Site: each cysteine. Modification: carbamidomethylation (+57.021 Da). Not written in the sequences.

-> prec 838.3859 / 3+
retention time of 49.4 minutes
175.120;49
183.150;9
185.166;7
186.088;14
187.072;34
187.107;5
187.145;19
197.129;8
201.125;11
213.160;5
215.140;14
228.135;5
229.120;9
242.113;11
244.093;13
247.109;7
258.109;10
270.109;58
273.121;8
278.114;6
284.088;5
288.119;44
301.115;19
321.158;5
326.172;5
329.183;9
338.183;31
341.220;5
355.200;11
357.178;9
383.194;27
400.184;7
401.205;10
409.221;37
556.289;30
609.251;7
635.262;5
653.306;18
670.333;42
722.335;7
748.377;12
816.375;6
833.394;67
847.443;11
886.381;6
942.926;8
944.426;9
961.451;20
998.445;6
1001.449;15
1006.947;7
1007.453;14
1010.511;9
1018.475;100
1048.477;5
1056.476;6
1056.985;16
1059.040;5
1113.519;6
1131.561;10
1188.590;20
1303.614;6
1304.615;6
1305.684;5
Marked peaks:
* 1018.475 = y8
* 833.394 = y6
* 270.109 = b3-H2O
* 175.120 = y1
* 288.119 = b3
* 670.333 = y5
* 409.221 = y3
* 187.072 = b2
* 338.183 = y2
* 556.289 = y4
* 383.194 = b4-H2O
* 1188.590 = y10
* 961.451 = y7
* 187.145 = int. TI-CO
* 653.306 = y5-NH3
* 1001.449 = y8-NH3
* 186.088 = int. GQ
* 215.140 = int. TI
* 201.125 = int. VE-CO
* 1131.561 = y9
* 401.205 = b4
* 229.120 = int. VE
* 944.426 = y7-NH3
* 329.183 = int. LTN
* 197.129 = int. TI-H2O
* 185.166 = int. IV-CO
* 400.184 = int. NDGL
* 1113.519 = y19^2
* 1304.615 = y11+i
* 886.381 = y15^2
* 1303.614 = y11
* 816.375 = y6-NH3
* 278.114 = int. YN
* 228.135 = int. GLG
* 213.160 = int. IV
* 321.158 = y2-NH3
Putative peptide: DATIVELTNDNDGLGQYNFAYR with an aluminium ion in place of three protons (+23.958 Da) (unlocalised)
Assignment confidence: 0.90
Alternative assignments: none in contention
Observed mass: 2512.136 Da

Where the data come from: Protease used: trypsin. These spectra were measured on Q Exactive HF.